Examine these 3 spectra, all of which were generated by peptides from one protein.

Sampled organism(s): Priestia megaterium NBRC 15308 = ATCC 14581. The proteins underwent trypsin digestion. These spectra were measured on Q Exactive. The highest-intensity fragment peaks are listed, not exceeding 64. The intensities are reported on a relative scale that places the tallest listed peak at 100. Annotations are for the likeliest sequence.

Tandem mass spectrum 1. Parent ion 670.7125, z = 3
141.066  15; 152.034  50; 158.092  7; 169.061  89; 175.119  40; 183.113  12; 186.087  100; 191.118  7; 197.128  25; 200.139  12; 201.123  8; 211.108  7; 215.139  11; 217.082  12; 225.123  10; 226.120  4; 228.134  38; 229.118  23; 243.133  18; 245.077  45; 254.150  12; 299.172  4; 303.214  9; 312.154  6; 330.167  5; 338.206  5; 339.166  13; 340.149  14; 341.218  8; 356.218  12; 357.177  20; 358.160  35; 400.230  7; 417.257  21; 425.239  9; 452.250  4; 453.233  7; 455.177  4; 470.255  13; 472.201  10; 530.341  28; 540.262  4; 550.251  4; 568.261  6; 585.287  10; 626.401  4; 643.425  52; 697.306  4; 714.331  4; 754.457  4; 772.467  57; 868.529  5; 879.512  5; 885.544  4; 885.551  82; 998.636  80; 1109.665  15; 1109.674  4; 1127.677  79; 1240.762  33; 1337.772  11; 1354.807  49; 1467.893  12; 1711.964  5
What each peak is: 175.119: y1 | 303.214: y2 | 417.257: y3 | 530.341: y4 | 643.425: y5 | 772.467: y6 | 885.551: y7 | 998.636: y8 | 1127.677: y9 | 1240.762: y10 | 1354.807: y11 | 1467.893: y12 | 1711.964: y14 | 186.087: b2 | 299.172: b3 | 400.230: y3-17 | 626.401: y5-17 | 754.457: y6-18 | 868.529: y7-17 | 1109.665: y9-18 | 1337.772: y11-17 | 169.061: b2-17 | 158.092: a2 | 200.139: IN-28 internal | 201.123: ID-28 internal | 215.139: EI-28 internal | 217.082: DE-28 internal | 225.123: EI-18 internal | 228.134: IN internal | 229.118: ID internal | 243.133: EI internal | 245.077: DE internal | 338.206: LEI-18 internal | 340.149: IDE-18 internal | 341.218: INL internal | 356.218: LEI internal | 357.177: QID internal | 358.160: IDE internal | 472.201: DEIN internal
Candidate: GQIDEINLEILELLNKR
P(correct): 0.99
Other candidates: -

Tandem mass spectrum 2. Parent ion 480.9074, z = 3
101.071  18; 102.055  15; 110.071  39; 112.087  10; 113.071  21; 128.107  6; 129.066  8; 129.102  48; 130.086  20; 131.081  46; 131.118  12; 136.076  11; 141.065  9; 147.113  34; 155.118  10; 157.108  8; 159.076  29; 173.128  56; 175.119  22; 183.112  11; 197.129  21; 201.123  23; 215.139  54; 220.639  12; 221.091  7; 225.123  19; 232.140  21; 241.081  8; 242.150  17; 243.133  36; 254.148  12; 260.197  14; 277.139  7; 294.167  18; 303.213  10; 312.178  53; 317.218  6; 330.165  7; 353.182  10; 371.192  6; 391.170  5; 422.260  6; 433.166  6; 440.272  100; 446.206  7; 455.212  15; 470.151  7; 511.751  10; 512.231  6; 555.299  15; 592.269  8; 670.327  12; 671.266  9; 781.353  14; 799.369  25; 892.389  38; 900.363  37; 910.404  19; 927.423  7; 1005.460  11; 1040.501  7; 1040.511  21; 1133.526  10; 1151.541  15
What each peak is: 147.113: y1 | 303.213: y2 | 440.272: y3 | 220.639: y3^2 | 555.299: y4 | 670.327: y5 | 799.369: y6 | 927.423: y7 | 1040.511: y8 | 159.076: b2 | 129.102: y1-18 | 130.086: y1-17 | 422.260: y3-18 | 781.353: y6-18 | 910.404: y7-17 | 455.212: y7-18^2 | 511.751: y8-18^2 | 1151.541: y9-18 | 141.065: b2-18 | 254.148: b3-18 | 131.081: a2 | 330.165: SLE internal | 353.182: ELQ-18 internal | 371.192: ELQ internal | 101.071: immonium Q | 102.055: immonium E | 110.071: immonium H | 112.087: immonium R-17
Candidate: ASLELQEDDHRK
P(correct): 0.99
Other candidates: -

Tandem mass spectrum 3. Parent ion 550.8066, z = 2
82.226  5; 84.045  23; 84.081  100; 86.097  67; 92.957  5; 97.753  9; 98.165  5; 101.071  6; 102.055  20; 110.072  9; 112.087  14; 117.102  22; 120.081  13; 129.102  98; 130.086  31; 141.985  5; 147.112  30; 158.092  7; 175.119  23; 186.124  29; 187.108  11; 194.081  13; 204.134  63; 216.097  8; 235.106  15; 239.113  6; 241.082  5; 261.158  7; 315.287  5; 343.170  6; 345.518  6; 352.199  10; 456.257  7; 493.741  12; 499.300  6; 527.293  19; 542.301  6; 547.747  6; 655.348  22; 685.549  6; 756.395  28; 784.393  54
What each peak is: 147.112: y1 | 204.134: y2 | 343.170: b3 | 456.257: b4 | 527.293: b5 | 655.348: b6 | 784.393: b7 | 129.102: y1-18 | 130.086: y1-17 | 186.124: y2-18 | 187.108: y2-17 | 499.300: a5 | 756.395: a7 | 542.301: p-17^2 | 84.045: immonium E-18 | 84.081: immonium K-17 | 86.097: immonium L/I | 101.071: immonium Q | 102.055: immonium E | 112.087: immonium R-17
Candidate: RGEIAQEIGK
P(correct): 0.99
Other candidates: -

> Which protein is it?
3-phosphoshikimate 1-carboxyvinyltransferase AroA (aroA, A0A0B6ABP6).

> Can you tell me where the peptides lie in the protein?
GQIDEINLEILELLNKR (10-26), RGEIAQEIGK (26-35), ASLELQEDDHRK (80-91).

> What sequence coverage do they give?
Sequence coverage: 38/357 residues, 11%.